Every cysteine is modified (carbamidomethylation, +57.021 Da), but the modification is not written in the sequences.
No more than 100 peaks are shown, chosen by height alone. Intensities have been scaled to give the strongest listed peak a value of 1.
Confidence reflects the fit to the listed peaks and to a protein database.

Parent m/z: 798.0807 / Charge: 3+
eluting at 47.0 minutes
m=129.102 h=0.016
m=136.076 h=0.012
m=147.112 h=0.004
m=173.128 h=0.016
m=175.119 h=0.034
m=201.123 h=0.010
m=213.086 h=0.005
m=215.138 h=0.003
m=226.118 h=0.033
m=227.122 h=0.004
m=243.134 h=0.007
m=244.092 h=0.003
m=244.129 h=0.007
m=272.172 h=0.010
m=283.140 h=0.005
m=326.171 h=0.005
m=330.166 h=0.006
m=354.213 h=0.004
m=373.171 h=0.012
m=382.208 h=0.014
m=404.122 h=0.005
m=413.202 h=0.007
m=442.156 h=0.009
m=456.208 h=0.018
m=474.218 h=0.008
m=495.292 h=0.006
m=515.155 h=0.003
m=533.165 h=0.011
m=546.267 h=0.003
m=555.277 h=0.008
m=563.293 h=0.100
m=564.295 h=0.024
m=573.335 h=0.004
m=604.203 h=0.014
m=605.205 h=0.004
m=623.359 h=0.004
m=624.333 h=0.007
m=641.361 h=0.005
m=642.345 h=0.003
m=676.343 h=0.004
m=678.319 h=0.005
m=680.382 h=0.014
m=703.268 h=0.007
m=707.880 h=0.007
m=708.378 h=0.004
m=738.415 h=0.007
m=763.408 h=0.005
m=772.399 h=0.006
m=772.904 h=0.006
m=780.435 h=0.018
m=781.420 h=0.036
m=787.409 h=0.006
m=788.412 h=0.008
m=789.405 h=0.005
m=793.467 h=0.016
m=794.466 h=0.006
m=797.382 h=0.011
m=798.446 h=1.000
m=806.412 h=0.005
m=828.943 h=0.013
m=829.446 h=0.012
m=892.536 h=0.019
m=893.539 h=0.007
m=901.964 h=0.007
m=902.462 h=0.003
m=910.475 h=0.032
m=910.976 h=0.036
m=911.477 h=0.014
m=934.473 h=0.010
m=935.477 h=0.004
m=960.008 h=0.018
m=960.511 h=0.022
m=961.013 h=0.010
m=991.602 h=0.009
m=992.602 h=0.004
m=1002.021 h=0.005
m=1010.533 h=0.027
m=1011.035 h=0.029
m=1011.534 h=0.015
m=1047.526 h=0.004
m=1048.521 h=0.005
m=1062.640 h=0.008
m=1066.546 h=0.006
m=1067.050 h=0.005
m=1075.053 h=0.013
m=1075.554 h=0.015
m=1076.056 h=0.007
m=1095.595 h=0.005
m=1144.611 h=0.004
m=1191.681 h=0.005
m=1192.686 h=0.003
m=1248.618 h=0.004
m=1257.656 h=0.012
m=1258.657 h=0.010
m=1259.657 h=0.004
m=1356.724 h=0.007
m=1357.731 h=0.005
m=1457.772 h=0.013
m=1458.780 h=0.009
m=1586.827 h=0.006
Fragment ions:
y1 175.12
y4 563.29
y5 678.32
y6 806.41
y7 934.47
y9 1144.61
y11 2+ 707.88
y12 2+ 772.40
y13 2+ 828.94
y14 2+ 910.48
y15 2+ 960.01
y16 2+ 1010.53
y17 2+ 1075.05
b2 244.13
b3 373.17
b4 474.22
b10 1248.62
b13 1586.83
y4-NH3 546.27
y14-NH3 2+ 901.96
y16-NH3 2+ 1002.02
y17-NH3 2+ 1066.55
b2-H2O 226.12
b4-H2O 456.21
b5-H2O 555.28
internal TV-CO 173.13
internal TV 201.12
internal DP 213.09
internal LE-CO 215.14
internal LE 243.13
internal ETV 330.17
Y immonium 136.08
b2-H2O 13C 227.12
y4 13C 564.30
y11 2+ 13C 708.38
y12 2+ 13C 772.90
y13 2+ 13C 829.45
y14-NH3 2+ 13C 902.46
y14 2+ 13C 910.98
y14 2+ 13C2 911.48
y7 13C 935.48
y15 2+ 13C 960.51
y15 2+ 13C2 961.01
y16 2+ 13C 1011.04
y16 2+ 13C2 1011.53
y17-NH3 2+ 13C 1067.05
y17 2+ 13C 1075.55
y17 2+ 13C2 1076.06
Proposed sequence: [+43.0058]-SLETVYLERNPLQKDPQYR - secure
Modified residues: carbamylation on the N-terminus
Bonds covered: 13 of 18
Protein match: Protein phosphatase 1 regulatory subunit 7 (PPP1R7, Q15435)
Location: 322-340
Organism: Homo sapiens
Precursor neutral mass: 2391.220 Da
Order not shown by the fragments: S1-L2, R9-N10, P11-L12, P16-Y18

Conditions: The specimen is from Homo sapiens. Sample conditions: clinical group: histologically normal; time: fetal; material: testis; extract: basic reversed-phase peptide fractionation; method: basic reversed-phase fractionation, LTQ Orbitrap Elite; fraction: 06. Digested with trypsin. Peptides were fragmented with HCD.